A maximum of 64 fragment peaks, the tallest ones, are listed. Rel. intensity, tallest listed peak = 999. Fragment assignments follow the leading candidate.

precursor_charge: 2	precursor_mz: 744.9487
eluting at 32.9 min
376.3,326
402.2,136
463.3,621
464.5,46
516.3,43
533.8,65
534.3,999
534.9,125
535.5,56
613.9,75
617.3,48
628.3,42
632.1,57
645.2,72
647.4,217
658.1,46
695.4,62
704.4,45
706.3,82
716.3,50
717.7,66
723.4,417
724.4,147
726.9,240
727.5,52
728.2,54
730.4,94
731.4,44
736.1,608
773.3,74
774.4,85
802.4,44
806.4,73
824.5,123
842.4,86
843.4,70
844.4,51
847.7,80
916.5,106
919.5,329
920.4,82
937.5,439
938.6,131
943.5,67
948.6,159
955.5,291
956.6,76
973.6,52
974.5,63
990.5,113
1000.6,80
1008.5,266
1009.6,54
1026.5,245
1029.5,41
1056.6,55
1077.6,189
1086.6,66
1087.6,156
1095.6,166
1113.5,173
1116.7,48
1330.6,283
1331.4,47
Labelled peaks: 376.3 = y1+ +K[+229.1629], 463.3 = y2+ +S, 534.3 = y3+ +A, 647.4 = y4+ +I, 847.7 = y6+ +VT, 948.6 = y7+ +T, 1077.6 = y8+ +E, 842.4 = b8+, 955.5 = b9+ +I, 1026.5 = b10+ +A, 1113.5 = b11+ +S, 516.3 = y3-H2O+, 730.4 = y5-H2O+, 723.4 = b7-H2O+, 824.5 = b8-H2O+, 937.5 = b9-H2O+, 1008.5 = b10-H2O+, 1095.6 = b11-H2O+, 736.1 = parent-H2O++, 464.5 = y2+ isotope, 938.6 = b9-H2O+ isotope, 956.6 = b9+ isotope
Sequence: INALETVTIASK[+229.1629]
P(correct): 99%
Alternative assignments: none
Modified residues: a TMT 6/10/11-plex tag on K12
Calculated mass: 1487.8762 Da
Explained intensity: 62%
Order not shown by the fragments: I1-L4, V7-T8

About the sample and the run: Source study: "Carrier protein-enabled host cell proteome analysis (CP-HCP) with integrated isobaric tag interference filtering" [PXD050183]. The biological source of the sample is Escherichia coli. Conditions of this sample: strain: DH5-alpha; material: cell lysate digest; medium: LB broth. Proteins were cut into peptides with trypsin. For these measurements the instrument was Orbitrap Fusion and fragmentation was done by CID. The fragment scans are low resolution (about ±0.5 m/z).